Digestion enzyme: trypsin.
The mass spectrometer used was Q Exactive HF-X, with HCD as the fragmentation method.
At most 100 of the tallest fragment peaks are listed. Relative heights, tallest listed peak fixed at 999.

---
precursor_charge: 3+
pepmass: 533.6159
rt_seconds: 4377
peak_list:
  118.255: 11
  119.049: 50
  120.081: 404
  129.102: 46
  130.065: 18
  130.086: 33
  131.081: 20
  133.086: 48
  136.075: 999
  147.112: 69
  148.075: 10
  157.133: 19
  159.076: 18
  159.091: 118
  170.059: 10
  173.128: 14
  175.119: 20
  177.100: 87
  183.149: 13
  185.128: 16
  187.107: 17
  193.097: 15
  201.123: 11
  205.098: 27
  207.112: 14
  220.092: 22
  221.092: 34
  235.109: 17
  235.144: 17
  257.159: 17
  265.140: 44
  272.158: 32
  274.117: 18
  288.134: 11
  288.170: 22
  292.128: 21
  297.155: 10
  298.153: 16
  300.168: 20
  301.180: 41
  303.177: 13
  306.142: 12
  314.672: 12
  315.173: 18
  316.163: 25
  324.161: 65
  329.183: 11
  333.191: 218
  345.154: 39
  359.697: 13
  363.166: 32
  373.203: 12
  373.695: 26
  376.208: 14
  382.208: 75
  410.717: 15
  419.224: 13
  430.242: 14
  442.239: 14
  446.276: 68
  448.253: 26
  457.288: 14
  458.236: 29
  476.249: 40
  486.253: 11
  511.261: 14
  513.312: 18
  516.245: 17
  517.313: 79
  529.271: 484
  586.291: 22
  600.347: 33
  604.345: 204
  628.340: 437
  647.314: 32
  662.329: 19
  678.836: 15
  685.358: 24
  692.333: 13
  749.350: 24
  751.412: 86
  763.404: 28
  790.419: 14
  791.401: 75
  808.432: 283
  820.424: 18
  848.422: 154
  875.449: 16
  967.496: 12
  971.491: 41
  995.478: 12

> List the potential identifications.
1. SGRIDVYGFSALWK | 0.99

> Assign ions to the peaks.
* 120.081 = Imm-F
* 129.102 = y1-H2O
* 130.086 = y1-NH3
* 131.081 = internal SA-CO
* 136.075 = Imm-Y
* 147.112 = y1
* 157.133 = internal AL-CO
* 159.076 = internal SA
* 159.091 = Imm-W
* 177.100 = internal GF-CO
* 185.128 = internal AL
* 193.097 = internal YG-CO
* 205.098 = internal GF
* 207.112 = internal FS-CO
* 221.092 = internal YG
* 235.109 = internal FS
* 265.140 = b5^2+
* 272.158 = internal SAL
* 274.117 = internal GFS-H2O
* 288.134 = internal FSA-H2O
* 292.128 = internal GFS
* 300.168 = internal LW
* 306.142 = internal FSA
* 314.672 = b6^2+
* 316.163 = y2-NH3
* 333.191 = y2
* 363.166 = internal GFSA
* 376.208 = y6^2+
* 419.224 = internal FSAL
* 442.239 = internal GRID
* 446.276 = y3
* 458.236 = internal SALW
* 486.253 = y8^2+
* 511.261 = b5-H2O
* 517.313 = y4
* 529.271 = b5
* 600.347 = a6
* 604.345 = y5
* 628.340 = b6
* 751.412 = y6
* 763.404 = a7
* 790.419 = y7-H2O
* 791.401 = b7
* 808.432 = y7
* 820.424 = a8
* 848.422 = b8
* 967.496 = a9
* 971.491 = y8
* 995.478 = b9

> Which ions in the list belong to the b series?
b5, b6, b7, b8 and b9.

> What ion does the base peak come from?
You are looking at Imm-Y at m/z 136.075, which corresponds to the immonium ion of tyrosine.

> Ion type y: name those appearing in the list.
y1, y2, y3, y4, y5, y6, y7 and y8.

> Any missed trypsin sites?
No cut occurred after R3, so the count is 1.